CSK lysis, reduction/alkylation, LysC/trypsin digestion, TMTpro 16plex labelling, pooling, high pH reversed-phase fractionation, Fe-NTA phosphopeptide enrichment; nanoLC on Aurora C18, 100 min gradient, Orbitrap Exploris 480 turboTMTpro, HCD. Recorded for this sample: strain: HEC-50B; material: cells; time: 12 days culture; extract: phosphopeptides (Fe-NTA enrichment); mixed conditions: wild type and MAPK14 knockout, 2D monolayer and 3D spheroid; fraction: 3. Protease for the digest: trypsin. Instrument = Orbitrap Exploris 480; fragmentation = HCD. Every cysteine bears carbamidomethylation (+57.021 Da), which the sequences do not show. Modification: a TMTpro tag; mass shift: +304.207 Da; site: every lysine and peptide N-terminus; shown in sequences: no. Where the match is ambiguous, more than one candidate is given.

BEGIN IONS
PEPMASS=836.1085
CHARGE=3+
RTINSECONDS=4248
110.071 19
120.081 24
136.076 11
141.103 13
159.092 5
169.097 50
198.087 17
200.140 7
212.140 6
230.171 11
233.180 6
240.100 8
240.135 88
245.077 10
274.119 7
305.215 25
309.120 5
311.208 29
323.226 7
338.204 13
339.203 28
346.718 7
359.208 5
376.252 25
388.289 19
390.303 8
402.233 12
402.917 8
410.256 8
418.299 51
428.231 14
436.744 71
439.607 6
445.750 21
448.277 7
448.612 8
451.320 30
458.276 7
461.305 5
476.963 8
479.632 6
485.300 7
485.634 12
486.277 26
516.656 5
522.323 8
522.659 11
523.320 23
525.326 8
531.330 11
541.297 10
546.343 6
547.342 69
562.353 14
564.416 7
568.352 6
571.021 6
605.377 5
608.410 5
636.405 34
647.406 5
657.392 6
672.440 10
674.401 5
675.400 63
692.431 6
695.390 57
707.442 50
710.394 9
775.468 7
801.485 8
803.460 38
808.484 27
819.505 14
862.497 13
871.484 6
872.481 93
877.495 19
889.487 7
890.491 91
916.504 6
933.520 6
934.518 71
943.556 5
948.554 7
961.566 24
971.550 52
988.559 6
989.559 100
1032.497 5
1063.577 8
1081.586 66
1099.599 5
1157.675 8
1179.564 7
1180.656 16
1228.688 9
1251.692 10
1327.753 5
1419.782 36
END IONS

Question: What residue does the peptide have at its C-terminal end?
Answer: Aspartate (D).

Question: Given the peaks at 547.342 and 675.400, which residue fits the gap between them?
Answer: The interval measures 128.058 and matches glutamine (Q), residue mass 128.059.

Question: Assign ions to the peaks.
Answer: imm F (120.081), PA-CO internal (141.103), PA internal (169.097), PAA internal (240.135), y2-H2O (245.077), cleaved tag (305.215), VPAA internal (339.203), a1 (390.303), b1 (418.299), y7-H3PO4^2 (541.297), b2 (547.342), KE internal (562.353), a3 (647.406), b3-H2O (657.392), b3 (675.400), y3 (695.390), y11-H3PO4^2 (710.394), a4 (775.468), b4 (803.460), a5 (862.497), b5-H2O (872.481), y5-H3PO4 (877.495), b5 (890.491), y6-H3PO4 (934.518), a6 (961.566), b6-H2O (971.550), b6 (989.559), y6 (1032.497), y7-H3PO4 (1081.586), y7 (1179.564), y8-H3PO4 (1180.656), b9 (1228.688), y9-H3PO4 (1251.692), b10 (1327.753), y11-H3PO4 (1419.782)

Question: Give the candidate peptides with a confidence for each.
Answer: LEQQSVPAAVFGS[Phospho]LKED [confident, 99%]